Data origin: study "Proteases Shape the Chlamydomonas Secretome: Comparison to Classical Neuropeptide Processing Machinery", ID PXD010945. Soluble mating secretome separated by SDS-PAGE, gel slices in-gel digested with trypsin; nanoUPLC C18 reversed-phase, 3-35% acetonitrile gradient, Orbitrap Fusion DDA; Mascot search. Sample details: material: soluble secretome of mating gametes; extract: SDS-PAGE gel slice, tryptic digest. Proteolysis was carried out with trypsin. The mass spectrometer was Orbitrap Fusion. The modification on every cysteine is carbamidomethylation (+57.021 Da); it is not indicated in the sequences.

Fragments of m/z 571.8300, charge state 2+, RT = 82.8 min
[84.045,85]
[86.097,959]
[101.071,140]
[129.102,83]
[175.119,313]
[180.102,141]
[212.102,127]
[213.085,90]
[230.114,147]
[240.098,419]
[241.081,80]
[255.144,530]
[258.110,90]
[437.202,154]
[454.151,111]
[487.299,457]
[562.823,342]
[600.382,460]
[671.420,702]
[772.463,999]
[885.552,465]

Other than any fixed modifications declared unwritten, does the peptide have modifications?
No, none.

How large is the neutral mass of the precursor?
Mass (neutral) 1141.645 Da, computed as (m/z − 1.00728) × 2.

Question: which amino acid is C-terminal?
Arginine (R).

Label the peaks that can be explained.
y1 +R at 175.119 | y4 +AQL at 487.299 | y5 +L at 600.382 | y6 +A at 671.420 | y7 +T at 772.463 | y8 +I at 885.552 | b2 +QE at 258.110 | b2-H2O at 240.098 | b2-NH3 at 241.081 | a1 at 101.071 | a2 at 230.114 | parent-H2O++ at 562.823 | immonium E-H2O at 84.045 | immonium L/I at 86.097

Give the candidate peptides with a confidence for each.
QEITALAQLR
Match probability: 0.99

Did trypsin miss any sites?
None present.

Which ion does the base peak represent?
What appears at m/z 772.463 is y7, namely the last 7 residues (TALAQLR), charge 1+.

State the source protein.
Alpha-amylase (CHLRE_08g384750v5, A0A2K3DIB0), residues 426 to 435.